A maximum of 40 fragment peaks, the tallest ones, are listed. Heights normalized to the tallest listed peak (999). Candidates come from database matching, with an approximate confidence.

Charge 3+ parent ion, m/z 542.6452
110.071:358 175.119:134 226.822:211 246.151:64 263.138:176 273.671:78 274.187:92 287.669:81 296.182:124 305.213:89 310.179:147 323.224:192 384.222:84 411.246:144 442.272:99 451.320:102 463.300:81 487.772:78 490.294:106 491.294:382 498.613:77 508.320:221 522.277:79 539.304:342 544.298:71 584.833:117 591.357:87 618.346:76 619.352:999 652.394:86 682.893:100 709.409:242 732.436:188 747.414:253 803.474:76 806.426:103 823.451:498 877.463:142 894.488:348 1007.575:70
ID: (+304.21)-WQIANGIQHVR (very high)
PTMs: a TMTpro tag on the N-terminus
Formula: C67[13C]7H117N21[15N]2O18
Precursor mass error: +0.9 ppm
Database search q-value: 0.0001
Order not fixed by the main ion series: none
Ions assigned: 175.119 -> y1, 274.187 -> y2, 411.246 -> y3, 539.304 -> y4, 652.394 -> y5, 709.409 -> y6, 823.451 -> y7, 894.488 -> y8, 1007.575 -> y9, 491.294 -> b1, 619.352 -> b2, 732.436 -> b3, 803.474 -> b4, 522.277 -> y4-17, 806.426 -> y7-17, 877.463 -> y8-17, 463.300 -> a1, 591.357 -> a2, 110.071 -> immonium H, 305.213 -> cleaved tag

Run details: Peptides were generated by digestion with trypsin. Data were collected on Orbitrap Fusion Lumos.